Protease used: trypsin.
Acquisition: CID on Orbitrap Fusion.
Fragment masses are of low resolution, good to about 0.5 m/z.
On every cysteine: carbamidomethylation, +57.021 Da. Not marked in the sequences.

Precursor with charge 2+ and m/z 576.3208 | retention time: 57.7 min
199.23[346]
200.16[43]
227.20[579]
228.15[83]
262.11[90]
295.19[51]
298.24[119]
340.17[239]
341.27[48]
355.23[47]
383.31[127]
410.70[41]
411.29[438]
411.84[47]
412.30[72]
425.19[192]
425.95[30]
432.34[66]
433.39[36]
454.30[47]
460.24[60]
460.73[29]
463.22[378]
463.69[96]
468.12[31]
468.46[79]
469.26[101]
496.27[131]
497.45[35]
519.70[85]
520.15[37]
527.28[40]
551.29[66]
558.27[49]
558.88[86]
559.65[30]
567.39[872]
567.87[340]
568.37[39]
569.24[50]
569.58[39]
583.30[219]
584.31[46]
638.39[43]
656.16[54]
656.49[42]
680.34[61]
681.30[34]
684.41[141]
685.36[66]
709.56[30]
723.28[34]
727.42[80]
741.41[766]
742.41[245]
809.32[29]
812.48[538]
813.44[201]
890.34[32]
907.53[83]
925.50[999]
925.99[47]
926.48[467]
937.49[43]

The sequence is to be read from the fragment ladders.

For the precursor at m/z 576.3208 in charge state 2+, the neutral mass is 1150.627 Da.

y ladder (C-terminus first), start = water + proton (19.018):
y2 262.11: +243.09 = a gap (could be D + K/Q, or E + N, or G + W, or R + S, in either order)
y3 425.19: +163.08 = Y
y4 496.27: +71.08 = A
y5 583.30: +87.03 = S
y6 684.41: +101.11 = T
y7 741.41: +57.00 = G
y8 812.48: +71.07 = A
y9 925.50: +113.02 = L/I
Taking the last y ion from MH+ leaves 226.13 = a gap (could be E + P, or L/I + L/I, in either order)

b ions, from the N-terminus, starting at a proton (1.007):
b2 227.20: +226.19 = a gap (could be E + P, or L/I + L/I, in either order)
b3 340.17: +112.97 = L/I
b4 411.29: +71.12 = A
b5 468.46: +57.17 = G
b7 656.49: +188.03 = a gap (could be G + M, or S + T, in either order)
b8 727.42: +70.93 = A
Beyond the last b ion, up to the whole peptide (MH+, less water): 406.20 = a gap, left open

The steps fix {226.19}LAGTSAY{243.09}, where a mass stands for residues that they leave open. Leu and Ile weigh the same, so both are written L.

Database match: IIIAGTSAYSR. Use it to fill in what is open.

II weighs 226.168, for the gap of 226.19.
SR weighs 243.133, for the gap of 243.09.
Its calculated mass is 1150.635 Da, and the precursor gives 1150.627.

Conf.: 99%
Annotation: 925.50 -> y9+ | 567.39 -> parent-H2O++ | 741.41 -> y7+ | 227.20 -> b2+ | 812.48 -> y8+ | 411.29 -> b4+ | 463.22 -> y9++ | 199.23 -> a2+ | 742.41 -> y7+ isotope | 340.17 -> b3+ | 583.30 -> y5+ | 813.44 -> y8+ isotope | 425.19 -> y3+ | 684.41 -> y6+ | 496.27 -> y4+ | 383.31 -> a4+ | 262.11 -> y2+ | 519.70 -> y10++ | 907.53 -> y9-H2O+ | 727.42 -> b8+ | 468.46 -> b5+ | 685.36 -> y6+ isotope | 551.29 -> b6-H2O+ | 584.31 -> y5+ isotope | 638.39 -> b7-H2O+ | 656.49 -> b7+ | 497.45 -> y4+ isotope | 723.28 -> y7-H2O+